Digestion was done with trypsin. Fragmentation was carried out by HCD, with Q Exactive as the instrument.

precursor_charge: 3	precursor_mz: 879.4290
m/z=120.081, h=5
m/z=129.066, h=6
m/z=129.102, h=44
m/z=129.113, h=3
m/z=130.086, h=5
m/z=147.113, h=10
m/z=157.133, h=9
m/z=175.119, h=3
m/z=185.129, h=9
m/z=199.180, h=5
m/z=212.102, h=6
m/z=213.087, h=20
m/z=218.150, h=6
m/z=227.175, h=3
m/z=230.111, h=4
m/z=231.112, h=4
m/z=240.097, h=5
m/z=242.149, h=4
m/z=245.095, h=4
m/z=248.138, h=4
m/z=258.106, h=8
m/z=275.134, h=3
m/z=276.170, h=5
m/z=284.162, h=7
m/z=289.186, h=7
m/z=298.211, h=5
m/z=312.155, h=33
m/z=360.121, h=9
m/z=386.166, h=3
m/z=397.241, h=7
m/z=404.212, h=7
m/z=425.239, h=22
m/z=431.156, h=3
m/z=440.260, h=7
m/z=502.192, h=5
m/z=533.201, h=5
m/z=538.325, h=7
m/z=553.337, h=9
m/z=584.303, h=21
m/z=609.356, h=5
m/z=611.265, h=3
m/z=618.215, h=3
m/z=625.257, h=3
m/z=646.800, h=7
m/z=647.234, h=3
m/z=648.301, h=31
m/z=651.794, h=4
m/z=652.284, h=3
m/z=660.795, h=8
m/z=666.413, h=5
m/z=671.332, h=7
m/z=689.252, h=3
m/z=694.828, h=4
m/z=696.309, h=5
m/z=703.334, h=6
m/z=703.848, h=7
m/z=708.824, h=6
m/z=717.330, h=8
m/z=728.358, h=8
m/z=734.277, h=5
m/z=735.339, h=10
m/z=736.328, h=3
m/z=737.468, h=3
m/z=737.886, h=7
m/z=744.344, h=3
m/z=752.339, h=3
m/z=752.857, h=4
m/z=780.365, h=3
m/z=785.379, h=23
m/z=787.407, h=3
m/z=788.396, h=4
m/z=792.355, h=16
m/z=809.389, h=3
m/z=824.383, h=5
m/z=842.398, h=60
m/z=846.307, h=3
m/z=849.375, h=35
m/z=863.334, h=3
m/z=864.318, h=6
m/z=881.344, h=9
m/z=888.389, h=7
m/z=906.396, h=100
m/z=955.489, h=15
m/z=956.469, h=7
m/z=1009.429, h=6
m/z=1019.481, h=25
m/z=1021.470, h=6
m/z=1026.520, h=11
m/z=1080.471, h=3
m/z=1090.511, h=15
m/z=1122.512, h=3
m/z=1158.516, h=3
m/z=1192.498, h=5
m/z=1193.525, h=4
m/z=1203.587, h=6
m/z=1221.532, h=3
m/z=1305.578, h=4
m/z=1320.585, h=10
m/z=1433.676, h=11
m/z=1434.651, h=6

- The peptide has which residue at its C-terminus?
  Lysine (K)

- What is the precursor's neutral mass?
  The calculation (m/z − 1.00728) × 3 returns 2635.265 Da.

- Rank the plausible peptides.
  GAEQM[Oxidation]NSFKPDVIIALGGGSPM[Oxidation]DAAK, probability 0.99

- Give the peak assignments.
  906.396 = y10 | 842.398 = y10-CH4SO | 129.102 = y1-H2O | 849.375 = y9 | 312.155 = internal-PDV | 648.301 = y6 | 1019.481 = y11 | 785.379 = y9-CH4SO | 425.239 = internal-PDVI | 584.303 = y6-CH4SO | 213.087 = internal-PD | 792.355 = y8 | 1090.511 = y12 | 1026.520 = y12-CH4SO | 1433.676 = b13 | 1320.585 = b12 | 147.113 = y1 | 735.339 = y7 | 185.129 = internal-IA | 157.133 = internal-IA-CO | 360.121 = internal-PM[Oxidation]D | 881.344 = b8 | 660.795 = b12^2+ | 728.358 = y8-CH4SO | 258.106 = b3 | 404.212 = y4 | 289.186 = y3 | 538.325 = internal-PDVII | 671.332 = y7-CH4SO | 888.389 = y10-H2O | 708.824 = b13-NH3^2+ | 218.150 = y2 | 129.066 = b2 | 1009.429 = b9 | 864.318 = b8-NH3 | 298.211 = internal-IIA | 120.081 = imm F | 609.356 = internal-PDVIIA | 533.201 = b5 | 276.170 = internal-FK | 240.097 = b3-H2O | 199.180 = internal-II-CO | 734.277 = b7 | 130.086 = y1-NH3 | 502.192 = internal-PM[Oxidation]DAA | 242.149 = internal-ALG | 651.794 = b12-H2O^2+ | 230.111 = a3 | 245.095 = internal-PM[Oxidation] | 227.175 = internal-II | 386.166 = b4 | 652.284 = b12-NH3^2+ | 431.156 = internal-PM[Oxidation]DA | 611.265 = b11^2+ | 863.334 = b8-H2O

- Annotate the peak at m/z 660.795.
  m/z 660.795 = b12^2+; the first 12 residues (GAEQMNSFKPDV), charge 2+.

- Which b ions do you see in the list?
  b2, b3, b4, b5, b7, b8, b9, b11, b12 and b13.